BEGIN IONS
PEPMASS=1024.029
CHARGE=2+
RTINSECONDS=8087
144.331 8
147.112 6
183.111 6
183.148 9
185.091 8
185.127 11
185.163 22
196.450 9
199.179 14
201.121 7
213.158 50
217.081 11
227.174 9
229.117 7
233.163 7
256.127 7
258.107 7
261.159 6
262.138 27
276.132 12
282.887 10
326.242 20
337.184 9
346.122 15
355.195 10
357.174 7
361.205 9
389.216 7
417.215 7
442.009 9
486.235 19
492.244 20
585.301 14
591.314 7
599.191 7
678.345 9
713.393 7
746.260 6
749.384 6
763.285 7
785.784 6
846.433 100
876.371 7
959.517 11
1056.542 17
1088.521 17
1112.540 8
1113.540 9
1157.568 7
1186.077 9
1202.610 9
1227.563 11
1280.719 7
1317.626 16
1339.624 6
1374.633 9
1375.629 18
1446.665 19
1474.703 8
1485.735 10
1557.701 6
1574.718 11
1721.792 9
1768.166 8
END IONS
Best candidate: VLIFQEDNEIPASVMVKD [0.99]
Mods: none; Elemental formula: C91H147N21O30S; Monoisotopic mass: 2046.0343 Da; Intensity explained: 63%; Source protein: Caveolae associated protein 2a (CAVIN2, A0A671W2Q9); Location: 182-199; Species: Sparus aurata; Measured neutral mass: 2046.043 Da; Specificity: one end was not made by the enzyme; Order taken from the database: V1-L2, N8-E9, K17-D18
Peak identities: 262.138 is y2, 361.205 is y3, 492.244 is y4, 591.314 is y5, 678.345 is y6, 749.384 is y7, 846.433 is y8, 959.517 is y9, 1202.610 is y11, 1317.626 is y12, 1446.665 is y13, 1574.718 is y14, 1721.792 is y15, 213.158 is b2, 326.242 is b3, 1088.521 is b9, 1557.701 is y14-NH3, 185.163 is a2, 199.179 is internal LI-CO, 227.174 is internal LI, 233.163 is internal IF-CO, 256.127 is internal PAS, 258.107 is internal QE, 261.159 is internal IF, 276.132 is internal FQ, 355.195 is internal PASV, 357.174 is internal NEI, 389.216 is internal IFQ, 417.215 is internal SVMV, 486.235 is internal PASVM, 585.301 is internal PASVMV

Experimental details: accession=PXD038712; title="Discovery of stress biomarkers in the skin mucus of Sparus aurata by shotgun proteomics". The sample comes from Sparus aurata. The sample: material: skin mucus; treatment: hypoxia. The digestion used trypsin. What were the spectra measured on? Q Exactive.